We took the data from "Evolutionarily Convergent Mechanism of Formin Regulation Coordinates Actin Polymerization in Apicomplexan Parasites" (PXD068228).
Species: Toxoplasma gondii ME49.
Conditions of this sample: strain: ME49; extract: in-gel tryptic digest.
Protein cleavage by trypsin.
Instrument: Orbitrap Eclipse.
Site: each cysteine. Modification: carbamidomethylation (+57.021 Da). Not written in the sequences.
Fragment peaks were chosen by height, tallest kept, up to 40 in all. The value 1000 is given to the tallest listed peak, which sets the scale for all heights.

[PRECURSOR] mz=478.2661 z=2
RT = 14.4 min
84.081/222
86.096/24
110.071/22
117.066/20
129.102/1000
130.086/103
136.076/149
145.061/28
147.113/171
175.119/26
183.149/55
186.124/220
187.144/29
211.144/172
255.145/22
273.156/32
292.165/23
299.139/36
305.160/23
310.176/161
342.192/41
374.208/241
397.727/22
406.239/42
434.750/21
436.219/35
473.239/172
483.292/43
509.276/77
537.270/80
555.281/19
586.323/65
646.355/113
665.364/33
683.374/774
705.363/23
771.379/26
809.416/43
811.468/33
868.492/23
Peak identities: 84.081 immonium K-NH3; 86.096 immonium L/I; 117.066 a2; 129.102 y1-H2O; 130.086 y1-NH3; 136.076 immonium Y; 145.061 b2; 147.113 y1; 183.149 int PL-CO; 186.124 int GK; 211.144 int PL; 255.145 b3-H2O; 273.156 b3; 292.165 y2-H2O; 310.176 y2; 342.192 y5++; 374.208 int PLY; 397.727 y6-NH3++; 406.239 y6++; 434.750 y7++; 473.239 y3; 483.292 b5; 537.270 int PLYY; 586.323 y4; 646.355 b6; 683.374 y5; 809.416 b7; 811.468 y6; 868.492 y7
Likeliest peptide: SGKPLYYK [0.99]
Mods: none; Formula: C46H70N10O12; Intensity explained: 92%; Backbone bonds with an ion: 7 of 7; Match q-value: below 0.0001; From protein: peptidylprolyl isomerase (TGME49_205700, S8F5I7); Neutral mass: 954.518 Da